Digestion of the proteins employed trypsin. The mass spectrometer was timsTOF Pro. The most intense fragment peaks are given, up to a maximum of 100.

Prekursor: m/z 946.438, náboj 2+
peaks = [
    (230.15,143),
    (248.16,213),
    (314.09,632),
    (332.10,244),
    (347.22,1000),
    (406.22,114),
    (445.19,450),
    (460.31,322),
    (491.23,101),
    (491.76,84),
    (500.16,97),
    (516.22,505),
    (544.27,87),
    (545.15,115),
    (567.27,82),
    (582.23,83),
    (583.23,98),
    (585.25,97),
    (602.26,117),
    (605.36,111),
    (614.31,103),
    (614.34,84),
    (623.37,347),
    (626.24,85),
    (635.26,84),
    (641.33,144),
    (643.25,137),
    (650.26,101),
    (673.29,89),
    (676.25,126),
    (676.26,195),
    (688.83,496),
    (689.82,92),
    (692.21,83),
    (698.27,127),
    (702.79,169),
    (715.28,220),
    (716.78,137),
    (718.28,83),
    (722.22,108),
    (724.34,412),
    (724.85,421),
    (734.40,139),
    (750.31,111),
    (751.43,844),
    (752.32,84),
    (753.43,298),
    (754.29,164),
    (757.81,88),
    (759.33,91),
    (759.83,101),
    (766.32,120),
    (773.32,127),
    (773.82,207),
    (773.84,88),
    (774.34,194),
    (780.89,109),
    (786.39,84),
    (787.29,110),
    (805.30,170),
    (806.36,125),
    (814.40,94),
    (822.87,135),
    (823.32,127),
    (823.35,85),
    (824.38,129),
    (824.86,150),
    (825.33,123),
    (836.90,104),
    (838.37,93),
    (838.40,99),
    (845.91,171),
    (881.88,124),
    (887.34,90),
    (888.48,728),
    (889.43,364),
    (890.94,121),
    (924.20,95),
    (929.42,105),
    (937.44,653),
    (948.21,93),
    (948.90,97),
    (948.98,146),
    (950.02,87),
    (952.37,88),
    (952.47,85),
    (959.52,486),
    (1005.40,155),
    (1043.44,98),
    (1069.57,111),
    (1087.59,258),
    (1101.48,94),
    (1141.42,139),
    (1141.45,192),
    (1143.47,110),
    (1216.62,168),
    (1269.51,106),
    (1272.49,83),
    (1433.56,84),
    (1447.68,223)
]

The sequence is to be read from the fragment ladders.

The precursor, m/z 946.438 with charge state 2+, has neutral mass 1890.861 Da.

For the y series, read from the C-terminus and start from water plus a proton (19.018):
y2 248.16: +229.14 = a gap that could be K + T
y3 347.22: +99.06 = V
y4 460.31: +113.09 = L/I
y5 623.37: +163.06 = Y
y6 751.43: +128.06 = Q
y7 888.48: +137.05 = H
y8 959.52: +71.04 = A
y9 1087.59: +128.07 = Q
y10 1216.62: +129.03 = E
y12 1447.68: +231.06 = a gap that could be A + C(+57.02)
Between the last y ion and the whole peptide (MH+): 444.19 = a gap (residues unknown)

b series from the N-terminal end, starting value H+ (1.007):
b ion 332.10: +331.09 = a gap (residues unknown)
b ion 445.19: +113.09 = L/I
b ion 516.22: +71.03 = A
b ion 676.26: +160.04 = C(+57.02)
b ion 805.30: +129.04 = E
b ion 1141.45: +336.15 = a gap (residues unknown)
b ion 1269.51: +128.06 = Q

Sequence with mass gaps: {331.09}LAC(+57.02)EQAHQYLV{229.14}. L is written for L/I.

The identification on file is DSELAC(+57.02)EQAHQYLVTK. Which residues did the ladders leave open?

Gap 331.09 -> DSE (331.102)
Gap 229.14 -> TK (229.143)
The whole peptide comes to 1890.878 Da, against 1890.861 measured.

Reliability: 0.99
Fragment ions:
230.15: y2-H2O
248.16: y2
314.09: b3-H2O
332.10: b3
347.22: y3
445.19: b4
460.31: y4
516.22: b5
605.36: y5-H2O
623.37: y5
635.26: b11++
676.26: b6
688.83: y11++
716.78: b12++
724.34: y12++
734.40: y6-NH3
751.43: y6
773.32: b13++
773.82: b13++ isotope
780.89: y13++
787.29: b7-H2O
805.30: b7
822.87: b14++
836.90: y14-NH3++
888.48: y7
937.44: precursor-H2O++
959.52: y8
1069.57: y9-H2O
1087.59: y9
1141.45: b10
1216.62: y10
1269.51: b11
1447.68: y12